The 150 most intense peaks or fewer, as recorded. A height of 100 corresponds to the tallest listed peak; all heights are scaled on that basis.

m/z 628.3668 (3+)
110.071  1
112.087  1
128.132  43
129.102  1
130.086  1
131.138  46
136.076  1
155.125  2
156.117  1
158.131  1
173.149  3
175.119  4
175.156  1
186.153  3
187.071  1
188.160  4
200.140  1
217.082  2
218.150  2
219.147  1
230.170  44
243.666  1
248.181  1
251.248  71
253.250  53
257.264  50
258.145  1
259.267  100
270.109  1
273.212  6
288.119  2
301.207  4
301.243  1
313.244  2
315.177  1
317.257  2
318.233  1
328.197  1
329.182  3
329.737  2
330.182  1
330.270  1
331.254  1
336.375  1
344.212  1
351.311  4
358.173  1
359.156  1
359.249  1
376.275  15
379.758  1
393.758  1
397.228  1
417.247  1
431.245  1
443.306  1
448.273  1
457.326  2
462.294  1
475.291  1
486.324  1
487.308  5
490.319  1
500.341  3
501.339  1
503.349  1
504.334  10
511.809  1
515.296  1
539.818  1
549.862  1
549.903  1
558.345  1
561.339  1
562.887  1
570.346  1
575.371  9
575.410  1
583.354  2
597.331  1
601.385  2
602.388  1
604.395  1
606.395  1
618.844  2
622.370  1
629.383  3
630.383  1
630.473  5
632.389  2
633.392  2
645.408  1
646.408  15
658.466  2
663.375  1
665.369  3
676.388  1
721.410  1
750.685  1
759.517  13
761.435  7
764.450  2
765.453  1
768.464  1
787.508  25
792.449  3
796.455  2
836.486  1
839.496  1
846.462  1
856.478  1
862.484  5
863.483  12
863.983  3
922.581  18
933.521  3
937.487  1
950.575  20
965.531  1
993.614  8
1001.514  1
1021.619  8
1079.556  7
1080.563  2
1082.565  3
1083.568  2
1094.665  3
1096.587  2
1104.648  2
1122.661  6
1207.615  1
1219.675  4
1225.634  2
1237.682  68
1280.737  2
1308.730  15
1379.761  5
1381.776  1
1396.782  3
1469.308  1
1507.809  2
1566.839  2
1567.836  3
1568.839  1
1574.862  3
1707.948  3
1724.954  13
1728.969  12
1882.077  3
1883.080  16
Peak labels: 376.275 is y1+ +K[+229.1629]; 504.334 is y2+ +Q; 575.371 is y3+ +A; 646.408 is y4+ +A; 761.435 is y5+ +D; 862.484 is y6+ +T; 933.521 is y7+ +A; 1096.587 is y8+ +Y; 1225.634 is y9+ +E; 301.207 is b1+ +[+229.1629]-A; 658.466 is b2+ +K[+229.1629]; 329.737 is b2++; 787.508 is b3+ +E; 950.575 is b4+ +Y; 1021.619 is b5+ +A; 1122.661 is b6+ +T; 1237.682 is b7+ +D; 1308.730 is b8+ +A; 1379.761 is b9+ +A; 1507.809 is b10+ +Q; 359.249 is y1-NH3+; 486.324 is y2-H2O+; 487.308 is y2-NH3+; 558.345 is y3-NH3+; 1079.556 is y8-NH3+; 1207.615 is y9-H2O+; 1104.648 is b6-H2O+; 1219.675 is b7-H2O+; 273.212 is a1+; 630.473 is a2+; 759.517 is a3+; 922.581 is a4+; 993.614 is a5+; 1094.665 is a6+; 622.370 is precursor-H2O+++; 1883.080 is precursor+; 270.109 is int ATD-H2O; 288.119 is int ATD; 359.156 is int ATDA; 721.410 is int K[+229.1629]EYA; 136.076 is imm. Y; 230.170 is tag ion; 128.132 is reporter; 131.138 is reporter; 1080.563 is y8-NH3+ 13C
Proposed sequence: [+229.1629]-AK[+229.1629]EYATDAAQK[+229.1629]
Conf.: very strong, 99%
Also possible: none close
Mods: a TMT 6/10/11-plex tag on the N-terminus, a TMT 6/10/11-plex tag on K2 and a TMT 6/10/11-plex tag on K11
Explained intensity: 50%
Bond coverage: 10 of 10
Protein match: Uncharacterized protein (KIW84_040763, A0A9D5AKI1)
Organism: Pisum sativum
Measured neutral mass: 1882.079 Da

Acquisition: This one is from Lathyrus oleraceus subsp. oleraceus. Sample conditions: material: seed protein isolate. Digestion: trypsin. Run on Q Exactive.